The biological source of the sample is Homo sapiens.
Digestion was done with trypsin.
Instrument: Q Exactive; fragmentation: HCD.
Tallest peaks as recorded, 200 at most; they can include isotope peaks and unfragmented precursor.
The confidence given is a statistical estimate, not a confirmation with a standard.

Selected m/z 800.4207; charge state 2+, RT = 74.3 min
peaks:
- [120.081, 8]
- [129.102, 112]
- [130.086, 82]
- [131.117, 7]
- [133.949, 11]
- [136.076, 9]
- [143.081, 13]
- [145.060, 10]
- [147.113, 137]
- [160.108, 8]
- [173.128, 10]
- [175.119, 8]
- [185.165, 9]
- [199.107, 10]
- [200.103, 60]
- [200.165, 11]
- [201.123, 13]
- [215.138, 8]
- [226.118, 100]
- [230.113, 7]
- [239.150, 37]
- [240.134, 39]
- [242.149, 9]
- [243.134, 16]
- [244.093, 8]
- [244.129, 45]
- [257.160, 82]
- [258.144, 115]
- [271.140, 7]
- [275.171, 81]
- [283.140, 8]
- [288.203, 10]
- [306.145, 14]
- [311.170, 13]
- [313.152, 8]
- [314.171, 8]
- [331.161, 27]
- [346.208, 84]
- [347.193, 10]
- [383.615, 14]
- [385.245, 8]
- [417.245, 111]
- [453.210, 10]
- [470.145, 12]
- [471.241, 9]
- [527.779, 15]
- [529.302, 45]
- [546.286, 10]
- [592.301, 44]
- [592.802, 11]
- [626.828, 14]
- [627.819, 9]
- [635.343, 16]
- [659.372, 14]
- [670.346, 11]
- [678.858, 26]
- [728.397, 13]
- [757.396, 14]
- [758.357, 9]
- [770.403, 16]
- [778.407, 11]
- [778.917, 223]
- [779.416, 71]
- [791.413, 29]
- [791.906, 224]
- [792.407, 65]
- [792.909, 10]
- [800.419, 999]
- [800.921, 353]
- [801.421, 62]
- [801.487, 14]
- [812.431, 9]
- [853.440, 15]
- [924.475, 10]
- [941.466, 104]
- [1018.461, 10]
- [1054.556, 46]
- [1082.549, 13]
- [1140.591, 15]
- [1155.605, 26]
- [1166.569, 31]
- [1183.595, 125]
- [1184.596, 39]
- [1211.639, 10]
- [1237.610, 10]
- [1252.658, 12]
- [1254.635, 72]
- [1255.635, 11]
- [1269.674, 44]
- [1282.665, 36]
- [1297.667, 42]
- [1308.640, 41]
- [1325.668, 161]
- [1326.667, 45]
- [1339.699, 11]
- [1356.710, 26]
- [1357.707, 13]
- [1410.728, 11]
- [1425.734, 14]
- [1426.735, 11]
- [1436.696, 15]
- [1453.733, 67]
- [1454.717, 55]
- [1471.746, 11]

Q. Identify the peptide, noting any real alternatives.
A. [Carbamyl]-TVSPDRLELEAAQK (90%)

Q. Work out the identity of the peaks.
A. 129.102 = y1-H2O+, 130.086 = y1-NH3+, 143.081 = int. AA, 145.060 = b1+, 147.113 = y1+, 200.103 = int. AQ, 215.138 = int. LE-CO, 226.118 = b2-H2O+, 243.134 = int. LE, 244.129 = b2+, 257.160 = y2-H2O+, 258.144 = y2-NH3+, 271.140 = int. AAQ, 275.171 = y2+, 313.152 = b3-H2O+, 314.171 = int. LEA, 331.161 = b3+, 346.208 = y3+, 417.245 = y4+, 471.241 = b8++, 527.779 = b9++, 529.302 = y9++, 546.286 = y5+, 592.301 = b10++, 592.802 = b10++ isotope, 626.828 = y11-NH3++, 627.819 = b11++, 635.343 = y11++, 659.372 = y6+, 670.346 = y12-NH3++, 678.858 = y12++, 728.397 = y13++, 770.403 = y7-H2O+, 791.413 = prec-H2O++, 791.906 = prec-NH3++, 792.407 = prec-NH3++ isotope, 792.909 = prec-NH3++ 2nd isotope, 800.419 = prec++, 800.921 = prec++ isotope, 801.421 = prec++ 2nd isotope, 812.431 = b7+, 941.466 = b8+, 1054.556 = b9+, 1155.605 = y10-NH3+, 1166.569 = b10-NH3+, 1183.595 = b10+, 1184.596 = b10+ isotope, 1237.610 = b11-NH3+, 1252.658 = y11-NH3+, 1254.635 = b11+, 1255.635 = b11+ isotope, 1269.674 = y11+, 1297.667 = a12+, 1308.640 = b12-NH3+, 1325.668 = b12+, 1326.667 = b12+ isotope, 1356.710 = y12+, 1357.707 = y12+ isotope, 1425.734 = a13+, 1426.735 = a13+ isotope, 1436.696 = b13-NH3+, 1453.733 = b13+

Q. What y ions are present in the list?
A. y1, y2, y3, y4, y5, y6, y9, y11, y12 and y13.

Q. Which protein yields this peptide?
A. Importin subunit beta-1 (KPNB1, Q14974), residues 10 to 23.

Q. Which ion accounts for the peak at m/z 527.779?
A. m/z 527.779: b9++, the first 9 residues (TVSPDRLEL), charge 2+.